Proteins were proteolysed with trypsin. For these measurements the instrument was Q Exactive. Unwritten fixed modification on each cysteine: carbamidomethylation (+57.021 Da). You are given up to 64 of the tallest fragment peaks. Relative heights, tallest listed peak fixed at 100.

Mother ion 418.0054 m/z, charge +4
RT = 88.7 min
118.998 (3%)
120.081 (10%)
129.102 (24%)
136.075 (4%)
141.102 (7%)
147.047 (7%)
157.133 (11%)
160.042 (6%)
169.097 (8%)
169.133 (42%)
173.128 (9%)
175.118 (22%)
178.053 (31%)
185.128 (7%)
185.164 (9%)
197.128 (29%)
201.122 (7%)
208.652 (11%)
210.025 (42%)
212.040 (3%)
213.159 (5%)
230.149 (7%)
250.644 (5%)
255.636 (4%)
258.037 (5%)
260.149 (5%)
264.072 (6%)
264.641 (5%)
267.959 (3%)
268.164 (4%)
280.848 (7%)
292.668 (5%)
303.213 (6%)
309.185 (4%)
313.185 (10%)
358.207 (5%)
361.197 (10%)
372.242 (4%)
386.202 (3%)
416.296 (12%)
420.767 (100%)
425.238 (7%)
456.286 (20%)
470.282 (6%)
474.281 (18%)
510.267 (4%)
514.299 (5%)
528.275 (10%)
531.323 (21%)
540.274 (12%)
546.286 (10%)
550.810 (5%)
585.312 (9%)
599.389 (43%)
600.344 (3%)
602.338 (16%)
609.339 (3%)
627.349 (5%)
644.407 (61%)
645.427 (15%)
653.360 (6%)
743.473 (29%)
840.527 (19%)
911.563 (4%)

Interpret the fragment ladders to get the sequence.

The precursor has m/z 418.0054 and charge 4+, which gives a neutral mass of 1667.992 Da.

y series, reading in from the C-terminus, initial value water plus a proton (19.018):
y1 175.118: +156.100 = R
y2 303.213: +128.095 = K
y3 416.296: +113.083 = L/I
y4 531.323: +115.027 = D
y5 644.407: +113.084 = L/I
y6 743.473: +99.066 = V
y7 840.527: +97.054 = P
y8 911.563: +71.036 = A
Taking the last y ion from MH+ leaves 757.44 = a gap (residues unknown)

b series, reading in from the N-terminus, initial value a proton (1.007):
b2 230.149: +229.142 = tentatively K + T, order unknown
b3 358.207: +128.058 = Q
b5 546.286: +188.079 = tentatively G + M, or S + T, order unknown

Given the precursor mass, the b ion at 546.286 and the y ion at 911.563 break bonds that are 212.16 apart: tentatively L/I + V, order unknown

Together the steps give {229.142}Q{188.079}{212.16}APVLDLKR, with each open stretch written as its mass. Each L may be isoleucine.

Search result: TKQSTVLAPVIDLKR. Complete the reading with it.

229.142: TK, 229.143 by calculation
188.079: ST, 188.080 by calculation
212.16: VL, 212.152 by calculation
Calculated mass 1667.993 Da; observed 1667.992 Da.

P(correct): 99%
Marked peaks:
m/z 175.118: y1
m/z 303.213: y2
m/z 416.296: y3
m/z 208.652: y3++
m/z 531.323: y4
m/z 644.407: y5
m/z 743.473: y6
m/z 372.242: y6++
m/z 840.527: y7
m/z 420.767: y7++
m/z 280.848: y7+++
m/z 911.563: y8
m/z 456.286: y8++
m/z 230.149: b2
m/z 358.207: b3
m/z 546.286: b5
m/z 514.299: y4-NH3
m/z 528.275: b5-H2O
m/z 264.641: b5-H2O++
m/z 141.102: internal AP-CO
m/z 157.133: internal LA-CO
m/z 169.097: internal AP
m/z 169.133: internal PV-CO
m/z 173.128: internal TV-CO
m/z 185.128: internal LA
m/z 185.164: internal VL-CO
m/z 197.128: internal PV
m/z 201.122: internal TV
m/z 213.159: internal VL
m/z 268.164: internal APV
m/z 425.238: internal PVID